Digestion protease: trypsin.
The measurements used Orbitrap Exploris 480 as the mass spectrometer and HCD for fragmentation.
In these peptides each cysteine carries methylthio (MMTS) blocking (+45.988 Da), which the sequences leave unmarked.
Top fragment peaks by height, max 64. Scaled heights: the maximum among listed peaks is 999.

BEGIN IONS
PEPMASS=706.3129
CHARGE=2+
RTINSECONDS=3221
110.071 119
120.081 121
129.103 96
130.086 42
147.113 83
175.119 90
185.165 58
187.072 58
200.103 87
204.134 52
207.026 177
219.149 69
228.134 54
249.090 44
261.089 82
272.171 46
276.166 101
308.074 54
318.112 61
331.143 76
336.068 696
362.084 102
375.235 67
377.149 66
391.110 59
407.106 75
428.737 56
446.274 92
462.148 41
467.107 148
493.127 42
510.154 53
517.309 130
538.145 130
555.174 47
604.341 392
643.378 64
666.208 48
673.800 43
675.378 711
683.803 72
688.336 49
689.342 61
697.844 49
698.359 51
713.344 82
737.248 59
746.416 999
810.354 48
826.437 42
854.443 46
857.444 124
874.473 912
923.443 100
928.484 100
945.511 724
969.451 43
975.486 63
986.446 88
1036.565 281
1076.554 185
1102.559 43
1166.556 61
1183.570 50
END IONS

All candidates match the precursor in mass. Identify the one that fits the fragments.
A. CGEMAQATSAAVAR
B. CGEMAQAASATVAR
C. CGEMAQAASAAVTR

C
A count of matched b and y ions gives 12 for A, 15 for B and 17 for C.

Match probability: 99%
Matched peaks:
* 746.416 = y8
* 874.473 = y9
* 945.511 = y10
* 675.378 = y7
* 336.068 = b3
* 604.341 = y6
* 1076.554 = y11
* 207.026 = b2
* 467.107 = b4
* 538.145 = b5
* 517.309 = y5
* 857.444 = y9-17
* 276.166 = y2
* 928.484 = y10-17
* 446.274 = y4
* 175.119 = y1
* 200.103 = int(AQ)
* 261.089 = int(EM)
* 331.143 = int(MAQ)
* 375.235 = y3
* 318.112 = int(GEM)
* 737.248 = b7
* 187.072 = int(GE)
* 428.737 = y9-18^2
* 308.074 = a3
* 510.154 = a5
* 666.208 = b6